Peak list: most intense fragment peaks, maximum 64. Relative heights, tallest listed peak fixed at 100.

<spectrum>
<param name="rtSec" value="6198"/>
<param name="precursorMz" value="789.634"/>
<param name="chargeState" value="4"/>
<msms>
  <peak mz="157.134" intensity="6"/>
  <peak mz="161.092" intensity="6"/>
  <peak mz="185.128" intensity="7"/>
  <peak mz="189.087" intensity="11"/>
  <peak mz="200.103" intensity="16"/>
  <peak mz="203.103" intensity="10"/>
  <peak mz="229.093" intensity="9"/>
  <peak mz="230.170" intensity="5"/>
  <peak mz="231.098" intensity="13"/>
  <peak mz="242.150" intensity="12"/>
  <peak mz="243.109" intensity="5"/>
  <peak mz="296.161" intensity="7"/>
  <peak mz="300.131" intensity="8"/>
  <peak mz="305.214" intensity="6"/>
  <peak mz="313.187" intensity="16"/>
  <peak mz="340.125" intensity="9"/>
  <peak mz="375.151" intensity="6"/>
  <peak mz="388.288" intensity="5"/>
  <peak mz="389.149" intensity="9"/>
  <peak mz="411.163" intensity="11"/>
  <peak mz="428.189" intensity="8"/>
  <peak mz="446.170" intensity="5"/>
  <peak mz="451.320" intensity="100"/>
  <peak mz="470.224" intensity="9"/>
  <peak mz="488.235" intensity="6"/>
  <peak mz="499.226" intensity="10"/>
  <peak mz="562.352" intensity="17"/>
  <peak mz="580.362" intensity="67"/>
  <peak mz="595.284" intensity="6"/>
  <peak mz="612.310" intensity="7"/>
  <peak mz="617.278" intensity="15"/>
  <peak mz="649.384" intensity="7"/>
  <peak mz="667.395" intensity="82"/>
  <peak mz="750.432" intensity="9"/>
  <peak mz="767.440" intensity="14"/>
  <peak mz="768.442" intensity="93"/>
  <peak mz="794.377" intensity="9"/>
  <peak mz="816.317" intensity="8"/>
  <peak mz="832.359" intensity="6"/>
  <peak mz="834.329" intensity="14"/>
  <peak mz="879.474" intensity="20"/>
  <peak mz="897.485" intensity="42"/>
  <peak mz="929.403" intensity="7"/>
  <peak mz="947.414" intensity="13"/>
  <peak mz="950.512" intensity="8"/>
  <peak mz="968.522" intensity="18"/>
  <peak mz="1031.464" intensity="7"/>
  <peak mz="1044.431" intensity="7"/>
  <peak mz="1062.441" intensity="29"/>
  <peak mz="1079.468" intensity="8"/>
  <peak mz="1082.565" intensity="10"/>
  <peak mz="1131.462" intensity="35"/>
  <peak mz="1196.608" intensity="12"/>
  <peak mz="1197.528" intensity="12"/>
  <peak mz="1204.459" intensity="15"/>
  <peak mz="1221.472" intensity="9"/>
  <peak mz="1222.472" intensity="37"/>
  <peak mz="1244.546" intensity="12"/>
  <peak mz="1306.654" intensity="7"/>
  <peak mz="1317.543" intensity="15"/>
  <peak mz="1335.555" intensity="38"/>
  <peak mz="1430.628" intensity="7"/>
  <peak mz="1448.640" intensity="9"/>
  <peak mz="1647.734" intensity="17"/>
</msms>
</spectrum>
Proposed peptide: TEGSLEGC(+57.02)LDC(+57.02)LLQALAQNNAETSEK(+304.21) (confidence 0.99)
Precursor neutral mass: 3154.507 Da
Order not fixed by the main ion series: T1-E2, G3-S4, G7-C8, Q14-A15, L16-Q18
Peak labels: [(157.134, "int AL-CO"), (161.092, "int TS-CO"), (185.128, "int AL"), (189.087, "int TS"), (200.103, "int QA"), (203.103, "a2"), (229.093, "int NN"), (231.098, "b2"), (242.150, "int LQ"), (243.109, "int QN"), (300.131, "int NNA"), (305.214, "cleaved tag"), (313.187, "int LQA"), (375.151, "b4"), (389.149, "int C(+57.02)LD"), (428.189, "int AQNN"), (446.170, "int GC(+57.02)LD"), (451.320, "y1"), (470.224, "b5-H2O"), (488.235, "b5"), (562.352, "y2-H2O"), (580.362, "y2"), (617.278, "b6"), (649.384, "y3-H2O"), (667.395, "y3"), (750.432, "y4-H2O"), (768.442, "y4"), (816.317, "b8-H2O"), (834.329, "b8"), (879.474, "y5-H2O"), (897.485, "y5"), (929.403, "b9-H2O"), (947.414, "b9"), (950.512, "y6-H2O"), (968.522, "y6"), (1044.431, "b10-H2O"), (1062.441, "b10"), (1082.565, "y7"), (1196.608, "y8"), (1204.459, "b11-H2O"), (1222.472, "b11"), (1306.654, "y9-H2O"), (1317.543, "b12-H2O"), (1335.555, "b12"), (1430.628, "b13-H2O"), (1448.640, "b13"), (1647.734, "b15")]

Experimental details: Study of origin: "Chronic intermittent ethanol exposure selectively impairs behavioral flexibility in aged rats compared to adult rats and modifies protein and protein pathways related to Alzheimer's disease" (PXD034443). Taxonomy: Rattus norvegicus. Cleaved with trypsin. Measurements were performed with Q Exactive HF as the instrument.